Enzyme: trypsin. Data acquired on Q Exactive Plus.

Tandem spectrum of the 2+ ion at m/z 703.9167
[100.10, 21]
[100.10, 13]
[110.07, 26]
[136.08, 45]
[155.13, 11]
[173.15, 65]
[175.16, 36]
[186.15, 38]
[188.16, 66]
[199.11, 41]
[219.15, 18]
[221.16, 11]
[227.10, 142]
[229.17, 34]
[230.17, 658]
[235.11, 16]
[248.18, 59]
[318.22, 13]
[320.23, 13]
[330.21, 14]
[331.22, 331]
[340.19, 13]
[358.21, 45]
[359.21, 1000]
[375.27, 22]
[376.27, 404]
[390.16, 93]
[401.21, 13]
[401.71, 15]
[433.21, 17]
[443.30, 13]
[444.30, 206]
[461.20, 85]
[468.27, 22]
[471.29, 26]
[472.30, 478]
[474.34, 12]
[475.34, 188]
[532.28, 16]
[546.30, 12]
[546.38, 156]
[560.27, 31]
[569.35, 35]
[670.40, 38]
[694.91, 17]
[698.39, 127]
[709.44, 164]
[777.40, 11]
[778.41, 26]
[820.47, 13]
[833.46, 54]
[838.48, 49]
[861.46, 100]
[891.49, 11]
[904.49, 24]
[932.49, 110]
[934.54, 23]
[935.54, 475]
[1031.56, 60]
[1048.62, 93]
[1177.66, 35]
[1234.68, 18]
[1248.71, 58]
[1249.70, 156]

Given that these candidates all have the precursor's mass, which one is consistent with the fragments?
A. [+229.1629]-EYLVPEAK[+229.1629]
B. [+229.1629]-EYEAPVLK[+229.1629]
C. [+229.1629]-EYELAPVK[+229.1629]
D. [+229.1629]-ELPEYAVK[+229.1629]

[+229.1629]-ELPEYAVK[+229.1629] (D).

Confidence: 99%
Fragment annotation: 136.08 is imm. Y | 199.11 is internal-PE-CO | 227.10 is internal-PE | 230.17 is tag ion | 235.11 is internal-YA | 331.22 is a1 | 340.19 is internal-LPE | 359.21 is b1 | 376.27 is y1 | 390.16 is internal-PEY | 444.30 is a2 | 461.20 is internal-PEYA | 468.27 is y6 2+ | 472.30 is b2 | 475.34 is y2 | 546.38 is y3 | 560.27 is internal-PEYAV | 569.35 is b3 | 670.40 is a4 | 694.91 is precursor-H2O 2+ | 698.39 is b4 | 709.44 is y4 | 820.47 is y5-H2O | 833.46 is a5 | 838.48 is y5 | 861.46 is b5 | 904.49 is a6 | 932.49 is b6 | 935.54 is y6 | 1031.56 is b7 | 1048.62 is y7